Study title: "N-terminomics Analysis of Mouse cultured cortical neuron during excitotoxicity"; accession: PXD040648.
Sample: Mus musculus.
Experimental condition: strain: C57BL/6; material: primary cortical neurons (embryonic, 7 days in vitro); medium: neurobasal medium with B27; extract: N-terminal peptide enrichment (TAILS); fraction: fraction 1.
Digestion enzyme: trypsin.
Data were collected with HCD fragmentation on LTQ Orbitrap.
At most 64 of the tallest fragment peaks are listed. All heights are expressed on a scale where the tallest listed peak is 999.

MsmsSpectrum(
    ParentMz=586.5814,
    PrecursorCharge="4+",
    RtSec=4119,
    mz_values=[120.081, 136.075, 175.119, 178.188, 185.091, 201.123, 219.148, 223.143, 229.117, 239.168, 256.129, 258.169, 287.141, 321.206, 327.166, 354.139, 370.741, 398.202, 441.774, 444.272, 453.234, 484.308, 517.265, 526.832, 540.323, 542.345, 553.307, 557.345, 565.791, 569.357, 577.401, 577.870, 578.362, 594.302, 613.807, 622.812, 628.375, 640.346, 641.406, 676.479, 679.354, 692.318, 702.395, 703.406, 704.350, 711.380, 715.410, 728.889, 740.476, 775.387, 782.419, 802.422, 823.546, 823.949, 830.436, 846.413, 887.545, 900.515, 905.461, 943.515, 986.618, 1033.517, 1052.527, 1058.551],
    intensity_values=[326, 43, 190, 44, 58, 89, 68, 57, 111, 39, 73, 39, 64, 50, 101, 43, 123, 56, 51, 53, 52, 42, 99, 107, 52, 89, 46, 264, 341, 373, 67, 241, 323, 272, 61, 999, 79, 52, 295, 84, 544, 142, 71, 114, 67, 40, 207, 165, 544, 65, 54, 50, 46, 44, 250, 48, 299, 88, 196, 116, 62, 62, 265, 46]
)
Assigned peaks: 120.081: Imm-F, 175.119: y1, 321.206: b5++, 370.741: b6++, 444.272: b7++, 453.234: y8++, 517.265: y10++, 565.791: y11++, 594.302: y12++, 613.807: y13-H2O++, 622.812: y13++, 641.406: b5, 676.479: b6-CH4SO, 679.354: y14++, 692.318: y6, 728.889: y15++, 740.476: b6, 802.422: y16++, 823.546: b7-CH4SO, 830.436: y7-H2O, 887.545: b7, 905.461: y8, 986.618: b8, 1033.517: y10
What it could be:
1. (+28.03)-M(+15.99)K(+28.03)PLVVFVLGGPGAGK(+28.03)GTQC(+57.02)AR: 0.90
Mods: dimethylation on the N-terminus, oxidation on M1, dimethylation on K2, dimethylation on K16 and carbamidomethylation on C20 | Elemental formula: C105H179N29O27S2 | Error: -0.1 ppm | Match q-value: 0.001 | Protein: UMP-CMP kinase (Cmpk1, Q9DBP5) | Protein's organism: Mus musculus | Neutral mass: 2342.296 Da | Residues the ladder does not order: M1-V5, G13-A14, G15-K16, G17-A21